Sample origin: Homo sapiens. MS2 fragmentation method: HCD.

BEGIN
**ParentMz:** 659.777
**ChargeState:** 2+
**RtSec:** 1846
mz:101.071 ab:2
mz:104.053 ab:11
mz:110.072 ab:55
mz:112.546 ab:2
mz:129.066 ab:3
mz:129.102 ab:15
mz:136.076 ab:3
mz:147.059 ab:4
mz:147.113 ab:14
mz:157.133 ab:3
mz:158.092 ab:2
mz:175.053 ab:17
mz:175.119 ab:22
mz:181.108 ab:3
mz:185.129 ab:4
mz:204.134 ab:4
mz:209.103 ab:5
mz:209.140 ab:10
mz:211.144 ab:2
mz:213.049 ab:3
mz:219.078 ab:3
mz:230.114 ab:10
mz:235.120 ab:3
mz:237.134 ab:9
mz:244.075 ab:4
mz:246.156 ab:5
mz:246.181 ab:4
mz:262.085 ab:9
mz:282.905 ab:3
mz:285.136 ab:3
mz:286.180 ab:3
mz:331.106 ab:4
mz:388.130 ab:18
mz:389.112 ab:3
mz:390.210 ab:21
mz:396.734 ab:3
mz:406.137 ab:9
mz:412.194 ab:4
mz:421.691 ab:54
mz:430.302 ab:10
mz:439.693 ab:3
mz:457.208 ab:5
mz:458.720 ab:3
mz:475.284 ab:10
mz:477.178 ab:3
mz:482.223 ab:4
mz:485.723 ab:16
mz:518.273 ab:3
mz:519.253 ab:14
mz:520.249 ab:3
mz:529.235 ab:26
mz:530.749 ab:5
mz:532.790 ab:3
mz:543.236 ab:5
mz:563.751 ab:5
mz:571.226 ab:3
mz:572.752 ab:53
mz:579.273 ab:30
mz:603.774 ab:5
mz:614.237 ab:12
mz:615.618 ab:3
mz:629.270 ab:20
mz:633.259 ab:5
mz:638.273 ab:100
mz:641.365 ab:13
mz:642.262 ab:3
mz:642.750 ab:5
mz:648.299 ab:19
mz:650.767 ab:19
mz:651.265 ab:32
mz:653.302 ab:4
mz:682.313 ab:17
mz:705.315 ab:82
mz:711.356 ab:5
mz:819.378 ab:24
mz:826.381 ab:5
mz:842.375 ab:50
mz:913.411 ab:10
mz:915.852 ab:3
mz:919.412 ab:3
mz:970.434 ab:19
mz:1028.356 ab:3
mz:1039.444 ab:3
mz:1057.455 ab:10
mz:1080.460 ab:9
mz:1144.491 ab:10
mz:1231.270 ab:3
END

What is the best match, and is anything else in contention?
[Carbamyl]-MSSGAHGEEGSAR [99%]

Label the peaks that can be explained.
{"y1 +R": 175.119, "y2 +A": 246.156, "y4 +GS": 390.210, "y5 +E": 519.253, "y6 +E": 648.299, "y7 +G": 705.315, "y8 +H": 842.375, "y8^2": 421.691, "y9 +A": 913.411, "y9^2": 457.208, "y10 +G": 970.434, "y10^2": 485.723, "y11^2 +S": 529.235, "y12 +S": 1144.491, "y12^2": 572.752, "b1 +[Carbamyl]-M": 175.053, "b2 +S": 262.085, "b4 +SG": 406.137, "b5 +A": 477.178, "b6 +H": 614.237, "y1-NH3": 158.092, "y12-H2O^2": 563.751, "b2-H2O": 244.075, "b3-H2O": 331.106, "b4-H2O": 388.130, "a1": 147.059, "parent-H2O^2": 650.767, "parent-NH3^2": 651.265, "GA-CO internal": 101.071, "GA internal": 129.066, "AH-CO internal": 181.108, "AH internal": 209.103, "immonium M": 104.053, "immonium H": 110.072}

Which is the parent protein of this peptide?
Cytochrome c oxidase subunit 6A1, mitochondrial (COX6A1, P12074), residues 24 to 36.